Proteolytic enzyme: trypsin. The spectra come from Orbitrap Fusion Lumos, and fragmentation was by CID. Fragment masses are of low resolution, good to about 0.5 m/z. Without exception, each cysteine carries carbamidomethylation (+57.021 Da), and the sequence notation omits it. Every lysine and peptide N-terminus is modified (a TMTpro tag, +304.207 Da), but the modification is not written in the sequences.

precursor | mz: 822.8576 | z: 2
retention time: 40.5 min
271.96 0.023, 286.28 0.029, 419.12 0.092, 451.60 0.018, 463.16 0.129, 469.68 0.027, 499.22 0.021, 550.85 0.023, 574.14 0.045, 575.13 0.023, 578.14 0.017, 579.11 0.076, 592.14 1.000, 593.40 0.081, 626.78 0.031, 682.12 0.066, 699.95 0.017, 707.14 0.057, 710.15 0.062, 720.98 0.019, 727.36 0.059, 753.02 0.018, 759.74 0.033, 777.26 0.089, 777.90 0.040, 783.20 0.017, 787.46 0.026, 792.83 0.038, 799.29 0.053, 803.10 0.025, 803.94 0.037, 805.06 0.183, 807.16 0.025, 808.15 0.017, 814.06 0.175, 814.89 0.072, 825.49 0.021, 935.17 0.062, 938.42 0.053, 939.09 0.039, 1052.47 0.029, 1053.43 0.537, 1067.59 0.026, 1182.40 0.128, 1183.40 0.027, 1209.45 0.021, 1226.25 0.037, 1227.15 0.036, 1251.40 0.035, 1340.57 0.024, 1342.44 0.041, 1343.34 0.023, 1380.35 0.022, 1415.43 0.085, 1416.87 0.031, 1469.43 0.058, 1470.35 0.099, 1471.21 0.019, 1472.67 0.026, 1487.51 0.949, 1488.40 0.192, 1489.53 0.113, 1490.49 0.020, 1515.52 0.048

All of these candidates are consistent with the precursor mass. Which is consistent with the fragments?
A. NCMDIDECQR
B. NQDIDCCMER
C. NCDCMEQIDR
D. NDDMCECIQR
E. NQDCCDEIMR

A = NCMDIDECQR.

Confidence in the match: very strong, 99%
Peaks accounted for: 463.16 is y3, 592.14 is y4, 707.14 is y5, 935.17 is y7, 1226.25 is y9, 419.12 is b1, 579.11 is b2, 710.15 is b3, 938.42 is b5, 1053.43 is b6, 1182.40 is b7, 1342.44 is b8, 1470.35 is b9, 574.14 is y4-H2O, 1209.45 is y9-NH3, 807.16 is b4-H2O, 682.12 is a3, 814.06 is precursor-H2O++, 1183.40 is b7 M+1, 1227.15 is y9 M+1, 1343.34 is b8 M+1, 1471.21 is b9 M+1